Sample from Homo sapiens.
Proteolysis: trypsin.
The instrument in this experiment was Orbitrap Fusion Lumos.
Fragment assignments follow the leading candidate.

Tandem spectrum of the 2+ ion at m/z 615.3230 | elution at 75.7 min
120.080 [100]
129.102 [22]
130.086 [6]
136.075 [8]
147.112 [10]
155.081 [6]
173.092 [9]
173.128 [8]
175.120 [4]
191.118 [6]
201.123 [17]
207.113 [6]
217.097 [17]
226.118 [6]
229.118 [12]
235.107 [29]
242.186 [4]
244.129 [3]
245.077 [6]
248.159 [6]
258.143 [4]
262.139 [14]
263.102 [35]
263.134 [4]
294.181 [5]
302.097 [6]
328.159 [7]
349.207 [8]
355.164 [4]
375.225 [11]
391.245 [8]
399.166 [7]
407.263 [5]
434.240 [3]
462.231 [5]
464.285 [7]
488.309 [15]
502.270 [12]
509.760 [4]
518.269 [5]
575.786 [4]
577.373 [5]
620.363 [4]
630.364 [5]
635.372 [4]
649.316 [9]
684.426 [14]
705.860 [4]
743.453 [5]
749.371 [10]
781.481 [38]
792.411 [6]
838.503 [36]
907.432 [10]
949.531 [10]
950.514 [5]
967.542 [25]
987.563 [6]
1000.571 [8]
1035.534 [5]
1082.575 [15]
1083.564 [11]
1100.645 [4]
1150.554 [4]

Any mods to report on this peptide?
Modifications to report: none.

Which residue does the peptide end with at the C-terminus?
Lysine, i.e. K.

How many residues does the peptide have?
A total of 11 residues.

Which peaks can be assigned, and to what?
147.11 y1+ +K, 262.14 y2+ +D, 375.23 y3+ +L, 488.31 y4+ +L, 684.43 y6+ +PV, 781.48 y7+ +P, 391.25 y7++, 838.50 y8+ +G, 967.54 y9+ +E, 1082.58 y10+ +D, 263.10 b2+ +FD, 129.10 y1-H2O+, 130.09 y1-NH3+, 244.13 y2-H2O+, 949.53 y9-H2O+, 235.11 a2+, 155.08 int. GP, 201.12 int. LD-CO, 229.12 int. LD, 245.08 int. DE, 294.18 int. PPV, 302.10 int. DEG, 407.26 int. PPVL, 635.37 int. PPVLLD, 120.08 Imm-F

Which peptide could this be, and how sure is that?
FDEGPPVLLDK
Confidence in the match: 99%
Lower-ranked matches: none

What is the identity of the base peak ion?
Peak at m/z 120.080, assigned Imm-F: the immonium ion of phenylalanine.

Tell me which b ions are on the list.
b2.